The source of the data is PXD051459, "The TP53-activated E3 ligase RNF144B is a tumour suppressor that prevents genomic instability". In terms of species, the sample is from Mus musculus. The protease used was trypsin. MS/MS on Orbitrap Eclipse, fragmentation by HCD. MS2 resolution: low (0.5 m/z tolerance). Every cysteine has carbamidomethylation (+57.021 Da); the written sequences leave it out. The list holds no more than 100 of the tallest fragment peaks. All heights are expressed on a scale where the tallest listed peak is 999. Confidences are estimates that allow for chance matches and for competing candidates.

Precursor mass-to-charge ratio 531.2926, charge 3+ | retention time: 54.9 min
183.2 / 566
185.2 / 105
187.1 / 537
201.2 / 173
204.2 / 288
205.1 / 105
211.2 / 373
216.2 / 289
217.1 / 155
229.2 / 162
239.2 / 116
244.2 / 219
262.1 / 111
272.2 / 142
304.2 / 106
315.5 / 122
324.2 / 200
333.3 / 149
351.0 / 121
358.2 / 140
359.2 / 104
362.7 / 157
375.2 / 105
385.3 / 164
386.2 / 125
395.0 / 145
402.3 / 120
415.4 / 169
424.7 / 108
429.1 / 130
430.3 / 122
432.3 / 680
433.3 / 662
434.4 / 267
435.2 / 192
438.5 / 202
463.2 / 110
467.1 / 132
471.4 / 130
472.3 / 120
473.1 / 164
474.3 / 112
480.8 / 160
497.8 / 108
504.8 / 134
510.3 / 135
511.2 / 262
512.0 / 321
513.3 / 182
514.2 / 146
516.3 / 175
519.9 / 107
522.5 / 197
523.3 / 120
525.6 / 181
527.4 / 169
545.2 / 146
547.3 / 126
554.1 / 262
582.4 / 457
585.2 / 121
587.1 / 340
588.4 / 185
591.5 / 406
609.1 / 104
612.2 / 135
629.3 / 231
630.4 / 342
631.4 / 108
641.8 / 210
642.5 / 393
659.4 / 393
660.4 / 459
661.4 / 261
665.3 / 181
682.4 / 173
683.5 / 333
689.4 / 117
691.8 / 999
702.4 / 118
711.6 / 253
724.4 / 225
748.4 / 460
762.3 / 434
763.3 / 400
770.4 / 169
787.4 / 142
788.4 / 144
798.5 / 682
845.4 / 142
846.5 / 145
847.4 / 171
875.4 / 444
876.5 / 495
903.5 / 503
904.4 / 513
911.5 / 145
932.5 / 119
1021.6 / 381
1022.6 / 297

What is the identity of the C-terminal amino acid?
Arginine, written R.

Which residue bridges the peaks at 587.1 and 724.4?
gap=137.3; residue=histidine (H); residue mass=137.1

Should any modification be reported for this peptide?
Modifications to report: none.

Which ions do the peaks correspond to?
691.8 y12++, 183.2 a2, 748.4 y13++, 591.5 y10++, 1021.6 y9, 211.2 b2, 587.1 y5, 1022.6 y9 M+1, 511.2 y9++, 724.4 y6, 641.8 y11++, 588.4 b11++, 525.6 prec-H2O+++, 516.3 y4, 304.2 y2

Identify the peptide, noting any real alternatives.
PLVTCPSLHAVIER (prob. 0.99)

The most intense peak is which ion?
m/z 691.8 represents y12++, namely the last 12 residues (VTCPSLHAVIER), charge 2+.

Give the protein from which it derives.
Centromere/kinetochore protein zw10 homolog (Zw10, O54692), residues 255 to 268.